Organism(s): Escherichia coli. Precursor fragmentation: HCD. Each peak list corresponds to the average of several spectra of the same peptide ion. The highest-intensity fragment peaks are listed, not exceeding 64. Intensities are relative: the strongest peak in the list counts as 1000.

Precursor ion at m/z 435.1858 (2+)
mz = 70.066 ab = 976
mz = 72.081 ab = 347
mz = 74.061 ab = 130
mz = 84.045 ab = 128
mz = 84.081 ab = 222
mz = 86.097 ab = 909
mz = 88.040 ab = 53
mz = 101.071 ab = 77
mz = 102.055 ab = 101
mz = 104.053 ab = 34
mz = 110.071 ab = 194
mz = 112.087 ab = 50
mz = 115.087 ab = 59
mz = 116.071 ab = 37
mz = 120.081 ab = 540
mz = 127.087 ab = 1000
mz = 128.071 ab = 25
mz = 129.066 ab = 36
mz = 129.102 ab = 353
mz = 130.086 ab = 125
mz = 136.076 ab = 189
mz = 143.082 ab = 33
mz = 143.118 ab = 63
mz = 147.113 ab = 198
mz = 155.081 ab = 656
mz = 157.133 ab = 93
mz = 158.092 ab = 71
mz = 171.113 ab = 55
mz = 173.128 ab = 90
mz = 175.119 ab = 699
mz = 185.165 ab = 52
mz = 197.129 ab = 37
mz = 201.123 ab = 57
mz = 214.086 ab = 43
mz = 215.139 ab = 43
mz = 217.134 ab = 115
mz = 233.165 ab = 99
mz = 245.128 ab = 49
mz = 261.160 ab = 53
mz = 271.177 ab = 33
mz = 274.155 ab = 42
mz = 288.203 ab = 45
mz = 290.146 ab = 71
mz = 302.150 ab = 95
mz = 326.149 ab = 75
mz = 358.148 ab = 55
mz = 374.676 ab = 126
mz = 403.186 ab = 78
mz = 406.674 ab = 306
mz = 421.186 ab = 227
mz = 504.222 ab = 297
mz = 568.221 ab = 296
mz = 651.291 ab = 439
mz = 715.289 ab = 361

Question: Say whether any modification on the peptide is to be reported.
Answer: Yes, it is modified: oxidation on M4.

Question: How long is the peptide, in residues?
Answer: A total of 7 residues.

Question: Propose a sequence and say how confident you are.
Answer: GPFM(+15.99)MDR
ID confidence: 98%
Other contenders: none

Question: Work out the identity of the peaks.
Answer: a2 = 127.087, Imm-P = 70.066, y1 = 175.119, b2 = 155.081, Imm-F = 120.081, y5-CH4SO = 651.291, y5 = 715.289, y6^2 = 406.674, y4-CH4SO = 504.222, y4 = 568.221, y3 = 421.186, y6-CH4SO^2 = 374.676, internal PF-CO = 217.134, b3 = 302.150, prec-CH4SO^2 = 403.186, y5-CH4SO^2 = 326.149, y2 = 290.146, y1-NH3 = 158.092, y5^2 = 358.148, Imm-D = 88.040, Imm-R-NH3 = 112.087, internal PF = 245.128, a3 = 274.155, Imm-M = 104.053

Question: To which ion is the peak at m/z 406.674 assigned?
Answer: The annotation at m/z 406.674 is y6^2, which stands for the last 6 residues (PFMMDR), charge 2+.

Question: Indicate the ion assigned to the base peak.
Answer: The peak at m/z 127.087 is the ion a2, which here means the first 2 residues (GP), charge 1+, minus CO.

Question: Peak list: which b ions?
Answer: b2 and b3.

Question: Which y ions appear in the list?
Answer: y1, y2, y3, y4, y5 and y6.